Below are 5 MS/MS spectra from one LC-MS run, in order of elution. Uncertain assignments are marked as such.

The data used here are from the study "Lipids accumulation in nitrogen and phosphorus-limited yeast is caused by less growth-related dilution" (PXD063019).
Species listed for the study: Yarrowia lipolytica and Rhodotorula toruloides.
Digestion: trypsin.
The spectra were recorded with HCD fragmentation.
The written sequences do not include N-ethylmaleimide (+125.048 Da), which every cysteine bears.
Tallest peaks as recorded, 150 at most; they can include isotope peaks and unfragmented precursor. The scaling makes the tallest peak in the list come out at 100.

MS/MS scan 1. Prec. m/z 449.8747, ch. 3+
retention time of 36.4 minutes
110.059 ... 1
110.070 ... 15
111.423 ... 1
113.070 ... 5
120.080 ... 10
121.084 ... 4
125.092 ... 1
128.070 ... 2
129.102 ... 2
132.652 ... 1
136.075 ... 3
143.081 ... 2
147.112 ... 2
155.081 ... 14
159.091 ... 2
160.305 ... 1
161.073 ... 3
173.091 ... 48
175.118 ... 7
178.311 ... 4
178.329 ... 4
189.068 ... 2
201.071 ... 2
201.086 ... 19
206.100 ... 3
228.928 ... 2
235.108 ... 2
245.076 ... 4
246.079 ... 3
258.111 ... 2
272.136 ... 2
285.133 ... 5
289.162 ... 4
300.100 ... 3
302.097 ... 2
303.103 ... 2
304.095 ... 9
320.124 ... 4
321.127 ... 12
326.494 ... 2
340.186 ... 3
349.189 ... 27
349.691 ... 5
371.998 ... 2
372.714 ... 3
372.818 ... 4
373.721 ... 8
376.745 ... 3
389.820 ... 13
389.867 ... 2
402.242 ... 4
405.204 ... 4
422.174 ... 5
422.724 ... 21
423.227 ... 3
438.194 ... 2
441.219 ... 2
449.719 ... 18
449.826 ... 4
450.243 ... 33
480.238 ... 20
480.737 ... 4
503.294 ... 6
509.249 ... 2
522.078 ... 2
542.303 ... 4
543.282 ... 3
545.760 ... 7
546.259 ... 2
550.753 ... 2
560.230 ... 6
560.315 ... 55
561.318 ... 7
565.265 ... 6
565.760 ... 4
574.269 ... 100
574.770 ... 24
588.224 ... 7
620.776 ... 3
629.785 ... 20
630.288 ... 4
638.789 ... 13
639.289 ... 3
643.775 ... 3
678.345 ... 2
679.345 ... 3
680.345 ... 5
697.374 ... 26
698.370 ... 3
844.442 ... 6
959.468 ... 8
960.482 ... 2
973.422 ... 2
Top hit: AEGMDFHGTINR
Reliability: 99%
Runners-up: none found
Modified residues: none
Cleavage: one end was not made by the enzyme
Peak identities:
ion	m/z
y10 2+	574.27
y5	560.32
a2	173.09
y6 2+	349.19
y6	697.37
y10 2+ isotope	574.77
y7 2+	422.72
y11-H2O 2+	629.79
y8 2+	480.24
b2	201.09
imm(H)	110.07
y11 2+	638.79
imm(F)	120.08
internal GMD	304.10
y8	959.47
y1	175.12
y9 2+	545.76
y5 isotope	561.32
y4	503.29
y7	844.44
y10-H2O 2+	565.27
y6-NH3	680.35
y6 2+ isotope	349.69
internal FH	285.13
y2	289.16
y11-H2O 2+ isotope	630.29
y3	402.24
y8 2+ isotope	480.74
y5-H2O	542.30
y6-H2O 2+	340.19
y11 2+ isotope	639.29
internal GM-CO	161.07
y7 2+ isotope	423.23
y2-NH3	272.14
internal GM	189.07
y9 2+ isotope	546.26
b3	258.11

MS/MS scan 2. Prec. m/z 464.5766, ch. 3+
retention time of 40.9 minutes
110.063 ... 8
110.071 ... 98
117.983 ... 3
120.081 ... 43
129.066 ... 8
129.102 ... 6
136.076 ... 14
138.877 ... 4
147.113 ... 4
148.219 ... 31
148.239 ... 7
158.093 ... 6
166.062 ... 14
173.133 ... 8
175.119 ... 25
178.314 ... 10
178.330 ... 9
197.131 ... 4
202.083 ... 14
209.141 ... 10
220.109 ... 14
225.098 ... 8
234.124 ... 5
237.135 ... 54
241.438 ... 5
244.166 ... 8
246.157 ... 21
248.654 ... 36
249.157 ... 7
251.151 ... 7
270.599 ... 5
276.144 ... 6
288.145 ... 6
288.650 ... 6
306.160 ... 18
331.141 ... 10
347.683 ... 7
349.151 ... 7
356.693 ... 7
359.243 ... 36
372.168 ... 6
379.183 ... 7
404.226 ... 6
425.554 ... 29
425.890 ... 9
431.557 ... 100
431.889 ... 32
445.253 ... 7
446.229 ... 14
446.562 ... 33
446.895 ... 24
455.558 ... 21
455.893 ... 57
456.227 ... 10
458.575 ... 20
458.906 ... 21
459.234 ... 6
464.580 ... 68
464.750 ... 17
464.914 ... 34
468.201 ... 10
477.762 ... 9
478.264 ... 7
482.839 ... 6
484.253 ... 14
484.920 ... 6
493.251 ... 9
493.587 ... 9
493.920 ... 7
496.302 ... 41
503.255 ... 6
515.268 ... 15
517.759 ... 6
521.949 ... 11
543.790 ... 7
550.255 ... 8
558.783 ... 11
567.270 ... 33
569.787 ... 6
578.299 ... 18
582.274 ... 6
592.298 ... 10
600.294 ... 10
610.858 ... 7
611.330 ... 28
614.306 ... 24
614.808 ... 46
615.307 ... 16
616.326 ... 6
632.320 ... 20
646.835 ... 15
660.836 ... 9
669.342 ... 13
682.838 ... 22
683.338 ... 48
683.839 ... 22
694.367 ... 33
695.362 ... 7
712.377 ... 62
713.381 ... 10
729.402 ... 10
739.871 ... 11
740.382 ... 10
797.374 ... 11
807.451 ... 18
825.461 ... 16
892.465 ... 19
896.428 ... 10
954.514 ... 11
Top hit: no reliable match

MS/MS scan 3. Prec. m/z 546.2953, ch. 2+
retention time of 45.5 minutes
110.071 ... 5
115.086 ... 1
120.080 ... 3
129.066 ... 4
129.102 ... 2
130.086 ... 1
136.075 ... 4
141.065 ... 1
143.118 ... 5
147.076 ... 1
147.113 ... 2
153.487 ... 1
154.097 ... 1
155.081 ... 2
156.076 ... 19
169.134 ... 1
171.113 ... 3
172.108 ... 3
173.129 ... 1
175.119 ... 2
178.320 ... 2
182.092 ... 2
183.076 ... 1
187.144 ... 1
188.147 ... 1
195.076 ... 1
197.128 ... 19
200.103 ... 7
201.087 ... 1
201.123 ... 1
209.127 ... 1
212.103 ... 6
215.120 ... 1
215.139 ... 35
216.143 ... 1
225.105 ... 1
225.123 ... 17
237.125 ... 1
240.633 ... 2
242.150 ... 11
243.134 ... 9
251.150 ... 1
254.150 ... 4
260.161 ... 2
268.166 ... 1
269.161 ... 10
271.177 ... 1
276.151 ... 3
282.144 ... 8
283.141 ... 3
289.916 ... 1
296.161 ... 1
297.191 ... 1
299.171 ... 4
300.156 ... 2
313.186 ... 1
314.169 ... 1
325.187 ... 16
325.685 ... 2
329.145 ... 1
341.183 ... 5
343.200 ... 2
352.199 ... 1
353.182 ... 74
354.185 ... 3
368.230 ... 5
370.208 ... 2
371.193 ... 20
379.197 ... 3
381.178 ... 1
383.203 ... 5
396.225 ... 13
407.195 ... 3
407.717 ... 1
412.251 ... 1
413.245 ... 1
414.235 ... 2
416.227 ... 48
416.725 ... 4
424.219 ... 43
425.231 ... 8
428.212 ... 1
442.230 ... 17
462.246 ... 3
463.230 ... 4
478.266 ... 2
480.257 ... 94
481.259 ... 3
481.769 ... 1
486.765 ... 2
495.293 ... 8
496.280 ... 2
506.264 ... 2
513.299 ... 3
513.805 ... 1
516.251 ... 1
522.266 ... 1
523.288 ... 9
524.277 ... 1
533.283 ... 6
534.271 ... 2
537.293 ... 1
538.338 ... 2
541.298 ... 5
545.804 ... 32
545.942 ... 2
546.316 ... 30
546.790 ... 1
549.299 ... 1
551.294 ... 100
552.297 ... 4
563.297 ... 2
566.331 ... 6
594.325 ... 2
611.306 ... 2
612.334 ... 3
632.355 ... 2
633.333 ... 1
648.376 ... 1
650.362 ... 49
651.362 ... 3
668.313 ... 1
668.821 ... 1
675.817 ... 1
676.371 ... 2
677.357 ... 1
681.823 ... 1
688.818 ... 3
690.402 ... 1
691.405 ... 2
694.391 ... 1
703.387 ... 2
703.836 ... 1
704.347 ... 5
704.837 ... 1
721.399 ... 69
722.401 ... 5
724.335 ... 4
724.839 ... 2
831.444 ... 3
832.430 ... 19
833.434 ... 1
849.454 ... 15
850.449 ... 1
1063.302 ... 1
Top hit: ELQAVAPNLH
Reliability: 99%
Runners-up: none found
Modified residues: none
Cleavage: one end was not made by the enzyme
Peak identities:
ion	m/z
y5	551.29
y4	480.26
b3-H2O	353.18
y7	721.40
y6	650.36
b4-H2O	424.22
a2	215.14
b3	371.19
y8-NH3	832.43
y1	156.08
b4	442.23
b2-H2O	225.12
internal PNL	325.19
y8	849.45
internal APNL	396.23
internal LQ	242.15
y2	269.16
b2	243.13
b5-H2O	523.29
y8 2+	425.23
internal QA	200.10
internal PN	212.10
y3	383.20
b5	541.30
internal AV-CO	143.12
y7 isotope	722.40
imm(H)	110.07
y5 isotope	552.30
internal QAV	299.17
y4-NH3	463.23
internal AV	171.11
y5 2+	276.15
b6	612.33
internal APN	283.14
y4 isotope	481.26
a5	513.30
y4-H2O	462.25
b3-H2O isotope	354.19
internal QA-CO	172.11
y6 isotope	651.36
y5-NH3	534.27
b6-H2O	594.33
a4	414.24
a3	343.20
internal QAVA	370.21
internal LQA	313.19
y8-NH3 isotope	833.43
parent-H2O 2+	537.29
a2 isotope	216.14
y6-NH3	633.33
y2-H2O	251.15
internal VAP	268.17
y9 2+	481.77

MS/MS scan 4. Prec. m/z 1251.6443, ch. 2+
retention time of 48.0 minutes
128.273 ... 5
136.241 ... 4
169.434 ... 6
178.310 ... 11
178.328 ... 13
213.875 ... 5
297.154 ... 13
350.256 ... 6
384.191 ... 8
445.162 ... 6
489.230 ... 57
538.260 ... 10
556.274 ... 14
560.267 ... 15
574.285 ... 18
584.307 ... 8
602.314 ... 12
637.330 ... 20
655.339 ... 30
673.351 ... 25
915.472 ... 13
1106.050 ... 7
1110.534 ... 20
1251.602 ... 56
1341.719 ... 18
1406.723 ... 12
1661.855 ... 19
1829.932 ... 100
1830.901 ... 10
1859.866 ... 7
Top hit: AAATTSAVPAPASPAKPPAADVAPAQSS
Reliability: 90%
Runners-up: none found
Modified residues: none
Protein match: Delta(24(24(1)))-sterol reductase (AAT19DRAFT_10981, A0A2S9ZYK5)
Cleavage: one end was not made by the enzyme
Peak identities:
ion	m/z
y20	1829.93
y5	489.23
y14 2+	655.34
b8	673.35
y12	1110.53
y18	1661.86
b7	574.29
y6	560.27
b7-H2O	556.27
b4-H2O	297.15
y20 2+	915.47
y15	1406.72

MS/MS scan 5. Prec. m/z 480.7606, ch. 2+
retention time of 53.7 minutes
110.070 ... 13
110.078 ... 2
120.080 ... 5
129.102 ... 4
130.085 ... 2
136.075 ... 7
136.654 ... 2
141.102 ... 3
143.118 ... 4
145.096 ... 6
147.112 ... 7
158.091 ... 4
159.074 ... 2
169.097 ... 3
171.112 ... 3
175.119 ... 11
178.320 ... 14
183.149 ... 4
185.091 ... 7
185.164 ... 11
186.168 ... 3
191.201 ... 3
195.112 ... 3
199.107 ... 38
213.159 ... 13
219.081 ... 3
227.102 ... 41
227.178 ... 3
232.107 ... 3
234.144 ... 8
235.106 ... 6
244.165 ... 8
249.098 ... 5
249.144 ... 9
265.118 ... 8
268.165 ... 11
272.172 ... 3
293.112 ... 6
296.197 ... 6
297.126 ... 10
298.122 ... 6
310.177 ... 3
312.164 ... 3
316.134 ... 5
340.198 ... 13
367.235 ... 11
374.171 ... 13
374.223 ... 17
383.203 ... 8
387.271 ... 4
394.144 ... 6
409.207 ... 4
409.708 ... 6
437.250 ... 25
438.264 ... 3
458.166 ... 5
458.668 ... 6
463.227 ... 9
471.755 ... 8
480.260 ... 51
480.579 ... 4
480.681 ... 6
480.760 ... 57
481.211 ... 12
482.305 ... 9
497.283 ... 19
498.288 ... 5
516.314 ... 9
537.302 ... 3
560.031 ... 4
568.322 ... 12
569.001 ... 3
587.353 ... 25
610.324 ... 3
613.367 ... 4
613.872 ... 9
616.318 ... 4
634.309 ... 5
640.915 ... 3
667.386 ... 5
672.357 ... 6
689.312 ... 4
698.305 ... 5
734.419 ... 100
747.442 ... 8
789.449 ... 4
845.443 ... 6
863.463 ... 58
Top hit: PEFAEVIR
Reliability: 99%
Runners-up: none found
Modified residues: none
Cleavage: one end was not made by the enzyme
Peak identities:
ion	m/z
y6	734.42
y7	863.46
parent 2+	480.76
b2	227.10
a2	199.11
y5	587.35
internal VI	213.16
b3	374.17
internal VI-CO	185.16
y1	175.12
y4	516.31
parent-H2O 2+	471.76
imm(F)	120.08
y1-NH3	158.09
y3	387.27
internal VI-CO isotope	186.17